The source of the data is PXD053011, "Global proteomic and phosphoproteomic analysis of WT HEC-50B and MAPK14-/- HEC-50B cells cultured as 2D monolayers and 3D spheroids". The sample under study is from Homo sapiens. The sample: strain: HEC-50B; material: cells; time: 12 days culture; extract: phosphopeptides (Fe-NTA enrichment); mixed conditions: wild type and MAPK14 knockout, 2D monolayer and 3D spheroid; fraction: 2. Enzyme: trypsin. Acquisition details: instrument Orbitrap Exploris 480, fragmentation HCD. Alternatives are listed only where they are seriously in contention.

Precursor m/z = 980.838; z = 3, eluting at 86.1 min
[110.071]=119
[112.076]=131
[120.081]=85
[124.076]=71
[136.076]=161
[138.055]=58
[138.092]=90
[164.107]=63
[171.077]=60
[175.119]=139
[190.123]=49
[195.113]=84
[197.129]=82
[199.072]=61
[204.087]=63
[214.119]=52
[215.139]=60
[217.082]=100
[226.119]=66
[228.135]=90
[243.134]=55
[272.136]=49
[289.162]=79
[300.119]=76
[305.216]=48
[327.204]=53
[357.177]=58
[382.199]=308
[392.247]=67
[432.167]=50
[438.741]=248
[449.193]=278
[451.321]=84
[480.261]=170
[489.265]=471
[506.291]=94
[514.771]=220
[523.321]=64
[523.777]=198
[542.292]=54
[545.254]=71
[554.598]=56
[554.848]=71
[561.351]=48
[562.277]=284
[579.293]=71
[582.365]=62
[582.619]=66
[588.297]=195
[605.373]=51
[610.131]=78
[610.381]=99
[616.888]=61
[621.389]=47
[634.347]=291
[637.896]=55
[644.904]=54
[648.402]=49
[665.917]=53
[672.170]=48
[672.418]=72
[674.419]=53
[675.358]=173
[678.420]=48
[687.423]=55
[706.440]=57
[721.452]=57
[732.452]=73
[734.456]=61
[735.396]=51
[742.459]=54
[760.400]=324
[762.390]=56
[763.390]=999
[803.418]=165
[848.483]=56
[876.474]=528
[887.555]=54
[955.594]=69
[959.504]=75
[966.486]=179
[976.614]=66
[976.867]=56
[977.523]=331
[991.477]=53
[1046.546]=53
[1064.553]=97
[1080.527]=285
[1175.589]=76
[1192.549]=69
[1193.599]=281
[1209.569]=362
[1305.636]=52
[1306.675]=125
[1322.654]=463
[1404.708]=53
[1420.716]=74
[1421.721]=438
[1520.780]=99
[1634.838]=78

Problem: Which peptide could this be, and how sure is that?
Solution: (tmtpro)-SGGQELTSELNVVLENYQLLC(cam)NR (confident)

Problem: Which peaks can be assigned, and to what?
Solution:
| m/z | ion |
|---|---|
| 175.12 | y1 |
| 289.16 | y2 |
| 449.19 | y3 |
| 562.28 | y4 |
| 675.36 | y5 |
| 803.42 | y6 |
| 966.49 | y7 |
| 1080.53 | y8 |
| 1209.57 | y9 |
| 1322.65 | y10 |
| 1421.72 | y11 |
| 1520.78 | y12 |
| 1634.84 | y13 |
| 392.25 | b1 |
| 506.29 | b3 |
| 634.35 | b4 |
| 763.39 | b5 |
| 876.47 | b6 |
| 977.52 | b7 |
| 1064.55 | b8 |
| 1193.60 | b9 |
| 1306.68 | b10 |
| 1420.72 | b11 |
| 272.14 | y2-NH3 |
| 432.17 | y3-NH3 |
| 545.25 | y4-NH3 |
| 1192.55 | y9-NH3 |
| 1305.64 | y10-NH3 |
| 959.50 | b7-H2O |
| 1046.55 | b8-H2O |
| 1175.59 | b9-H2O |
| 735.40 | a5 |
| 848.48 | a6 |
| 197.13 | LT-H2O internal |
| 199.07 | SE-H2O internal |
| 214.12 | NV internal |
| 215.14 | LT internal |
| 217.08 | SE internal |
| 228.14 | LN internal |
| 243.13 | EL internal |
| 327.20 | LNV internal |
| 357.18 | ELN internal |
| 136.08 | imm(Y) |
| 305.22 | whole tag |

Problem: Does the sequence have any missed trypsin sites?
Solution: No missed cleavages.

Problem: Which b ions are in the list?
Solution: b1, b3, b4, b5, b6, b7, b8, b9, b10 and b11.

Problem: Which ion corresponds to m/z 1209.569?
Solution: The signal at m/z 1209.569 corresponds to y9, namely the last 9 residues (ENYQLLCNR), charge 1+.

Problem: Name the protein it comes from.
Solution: Utrophin (UTRN, P46939), residues 1198 to 1220.